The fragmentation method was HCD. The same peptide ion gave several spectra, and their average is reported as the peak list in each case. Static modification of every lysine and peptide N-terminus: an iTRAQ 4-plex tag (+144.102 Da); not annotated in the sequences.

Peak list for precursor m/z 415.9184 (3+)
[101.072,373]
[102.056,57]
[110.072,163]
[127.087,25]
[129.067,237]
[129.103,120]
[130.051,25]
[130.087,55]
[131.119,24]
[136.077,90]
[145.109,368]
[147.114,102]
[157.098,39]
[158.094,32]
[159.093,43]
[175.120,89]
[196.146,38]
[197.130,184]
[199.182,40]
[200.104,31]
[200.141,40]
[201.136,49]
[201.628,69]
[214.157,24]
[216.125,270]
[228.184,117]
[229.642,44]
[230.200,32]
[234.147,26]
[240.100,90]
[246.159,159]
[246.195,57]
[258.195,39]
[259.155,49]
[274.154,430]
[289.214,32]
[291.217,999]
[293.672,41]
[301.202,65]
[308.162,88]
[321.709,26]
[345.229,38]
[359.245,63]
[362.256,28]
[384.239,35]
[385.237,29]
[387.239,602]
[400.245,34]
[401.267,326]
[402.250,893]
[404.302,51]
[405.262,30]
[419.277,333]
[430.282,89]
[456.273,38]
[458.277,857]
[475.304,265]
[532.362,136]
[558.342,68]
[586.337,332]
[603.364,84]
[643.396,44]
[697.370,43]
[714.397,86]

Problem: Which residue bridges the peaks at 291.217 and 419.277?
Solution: The gap equals 128.060 and corresponds to glutamine (Q), which has a residue mass of 128.059.

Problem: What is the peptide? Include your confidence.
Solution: ELAQQIQK
Certainty: 99%
Other contenders: none

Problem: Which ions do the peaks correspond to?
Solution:
291.217  y1
402.250  y2-17
458.277  b3
387.239  b2
274.154  b1
101.072  imm. Q
145.109  cleaved tag
419.277  y2
586.337  b4
401.267  y2-18
246.159  a1
532.362  y3
430.282  a3
714.397  b5
201.628  y2-17(2+)
558.342  a4
359.245  a2
102.056  imm. E
643.396  y4-17
697.370  b5-17
200.104  internal AQ

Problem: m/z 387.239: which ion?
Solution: The ion b2 gives the peak at m/z 387.239; it corresponds to the first 2 residues (EL), charge 1+.